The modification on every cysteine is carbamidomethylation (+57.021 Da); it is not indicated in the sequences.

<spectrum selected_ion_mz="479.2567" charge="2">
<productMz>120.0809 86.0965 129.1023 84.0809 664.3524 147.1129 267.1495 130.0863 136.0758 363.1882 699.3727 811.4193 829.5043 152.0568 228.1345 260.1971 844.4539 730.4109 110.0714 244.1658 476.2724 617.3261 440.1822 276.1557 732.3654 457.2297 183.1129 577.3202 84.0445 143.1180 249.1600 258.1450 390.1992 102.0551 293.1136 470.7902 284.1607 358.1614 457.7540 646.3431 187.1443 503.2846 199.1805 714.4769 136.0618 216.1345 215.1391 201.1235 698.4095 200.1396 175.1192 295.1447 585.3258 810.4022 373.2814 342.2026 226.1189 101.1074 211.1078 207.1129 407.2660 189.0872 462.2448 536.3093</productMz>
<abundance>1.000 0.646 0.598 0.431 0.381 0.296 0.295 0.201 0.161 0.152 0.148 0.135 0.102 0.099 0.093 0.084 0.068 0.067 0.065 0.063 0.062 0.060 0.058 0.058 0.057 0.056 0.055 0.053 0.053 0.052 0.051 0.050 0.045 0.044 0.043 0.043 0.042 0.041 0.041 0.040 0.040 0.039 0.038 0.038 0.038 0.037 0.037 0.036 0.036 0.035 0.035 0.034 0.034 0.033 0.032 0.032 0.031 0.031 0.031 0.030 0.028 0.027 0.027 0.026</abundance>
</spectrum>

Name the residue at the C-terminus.
Lysine, symbol K.

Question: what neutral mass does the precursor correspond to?
Neutral mass: 956.499 Da; formula: (m/z − 1.00728) × 2.

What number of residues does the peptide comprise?
The peptide is 8 residues long.

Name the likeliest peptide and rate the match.
KAGT[Phospho]ILFK
Certainty: very strong

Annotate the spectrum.
147.1129 is y1 | 407.2660 is y3 | 200.1396 is b2 | 811.4193 is b7 | 129.1023 is y1-H2O | 130.0863 is y1-NH3 | 183.1129 is b2-NH3 | 101.1074 is a1 | 84.0809 is K-NH3 immonium | 86.0965 is L/I immonium | 120.0809 is F immonium

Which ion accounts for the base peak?
You are looking at F immonium at m/z 120.0809, which corresponds to the immonium ion of phenylalanine.

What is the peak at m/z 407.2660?
Peak m/z 407.2660 -> y3: the last 3 residues (LFK), charge 1+.

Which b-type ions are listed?
b2 and b7.